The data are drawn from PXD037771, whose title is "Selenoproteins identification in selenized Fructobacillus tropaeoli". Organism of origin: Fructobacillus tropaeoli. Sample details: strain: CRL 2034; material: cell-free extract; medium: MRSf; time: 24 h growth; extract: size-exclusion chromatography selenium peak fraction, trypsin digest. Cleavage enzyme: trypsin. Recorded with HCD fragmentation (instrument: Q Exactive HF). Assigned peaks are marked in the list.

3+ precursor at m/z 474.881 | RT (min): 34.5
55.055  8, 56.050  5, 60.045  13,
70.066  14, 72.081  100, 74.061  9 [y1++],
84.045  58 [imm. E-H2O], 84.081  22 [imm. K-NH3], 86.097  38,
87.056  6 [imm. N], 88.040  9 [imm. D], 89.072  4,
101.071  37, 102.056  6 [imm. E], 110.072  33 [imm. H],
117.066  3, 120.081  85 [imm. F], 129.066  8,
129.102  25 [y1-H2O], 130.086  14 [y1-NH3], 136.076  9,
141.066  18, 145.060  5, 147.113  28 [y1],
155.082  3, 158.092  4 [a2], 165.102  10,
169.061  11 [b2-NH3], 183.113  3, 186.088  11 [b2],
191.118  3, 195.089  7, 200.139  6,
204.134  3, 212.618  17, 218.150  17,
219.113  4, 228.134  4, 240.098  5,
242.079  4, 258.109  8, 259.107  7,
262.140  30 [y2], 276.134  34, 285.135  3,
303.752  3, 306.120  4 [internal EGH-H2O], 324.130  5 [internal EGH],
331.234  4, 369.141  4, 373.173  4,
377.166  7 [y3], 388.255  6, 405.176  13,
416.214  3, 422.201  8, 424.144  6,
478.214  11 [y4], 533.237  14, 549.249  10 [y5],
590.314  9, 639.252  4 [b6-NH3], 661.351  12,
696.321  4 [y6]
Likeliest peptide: ANEGHFAFATDDK
Probability correct: 0.99
PTMs: none
Elemental formula: C62H87N17O22
Monoisotopic mass: 1421.6212 Da
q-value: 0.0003
Species: Fructobacillus tropaeoli
Neutral mass: 1421.621 Da
Order not shown by the fragments: A1-N2, E3-A7
Probably mixed in: FQEQVQADSGLAK (3+), giving 218.150 [y2], 276.134 [b2], 331.234 [y3], 388.255 [y4], 405.176 [b3], 533.237 [b4], 590.314 [y6], 661.351 [y7]